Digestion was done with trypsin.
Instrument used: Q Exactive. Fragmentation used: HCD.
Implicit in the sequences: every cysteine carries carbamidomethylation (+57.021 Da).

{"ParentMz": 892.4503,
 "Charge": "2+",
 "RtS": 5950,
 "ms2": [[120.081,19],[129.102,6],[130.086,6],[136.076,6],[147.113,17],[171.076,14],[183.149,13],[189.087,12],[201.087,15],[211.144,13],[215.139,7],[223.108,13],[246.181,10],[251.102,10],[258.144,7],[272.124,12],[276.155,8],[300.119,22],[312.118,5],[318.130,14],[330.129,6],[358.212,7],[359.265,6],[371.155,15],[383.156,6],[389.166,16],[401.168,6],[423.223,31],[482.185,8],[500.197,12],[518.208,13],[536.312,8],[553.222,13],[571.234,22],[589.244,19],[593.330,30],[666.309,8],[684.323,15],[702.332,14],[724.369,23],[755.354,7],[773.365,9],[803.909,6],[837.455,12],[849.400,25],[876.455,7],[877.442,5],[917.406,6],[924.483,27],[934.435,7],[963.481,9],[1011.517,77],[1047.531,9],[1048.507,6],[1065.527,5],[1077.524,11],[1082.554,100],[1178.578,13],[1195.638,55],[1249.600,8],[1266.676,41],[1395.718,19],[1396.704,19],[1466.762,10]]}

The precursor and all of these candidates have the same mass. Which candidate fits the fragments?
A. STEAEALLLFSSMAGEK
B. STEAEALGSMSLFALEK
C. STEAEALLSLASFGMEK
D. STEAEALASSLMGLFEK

Select D (STEAEALASSLMGLFEK). The number of matched b and y ions is 13 for A, 13 for B, 13 for C and 21 for D.

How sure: strong
Identified fragments:
| m/z | ion |
|---|---|
| 1082.554 | y10 |
| 1011.517 | y9 |
| 1195.638 | y11 |
| 1266.676 | y12 |
| 423.223 | y3 |
| 593.330 | y5 |
| 924.483 | y8 |
| 724.369 | y6 |
| 300.119 | b3-H2O |
| 571.234 | b6-H2O |
| 1395.718 | y13 |
| 589.244 | b6 |
| 120.081 | imm F |
| 147.113 | y1 |
| 389.166 | b4 |
| 201.087 | internal-EA |
| 371.155 | b4-H2O |
| 684.323 | b7-H2O |
| 318.130 | b3 |
| 702.332 | b7 |
| 171.076 | b2-H2O |
| 518.208 | b5 |
| 272.124 | internal-AEA |
| 500.197 | b5-H2O |
| 189.087 | b2 |
| 837.455 | y7 |
| 1466.762 | y14 |
| 773.365 | b8 |
| 536.312 | y4 |
| 276.155 | y2 |
| 755.354 | b8-H2O |
| 258.144 | y2-H2O |
| 401.168 | internal-EAEA |
| 130.086 | y1-NH3 |
| 129.102 | y1-H2O |
| 330.129 | internal-EAE |
| 1065.527 | y10-NH3 |
| 312.118 | internal-EAE-H2O |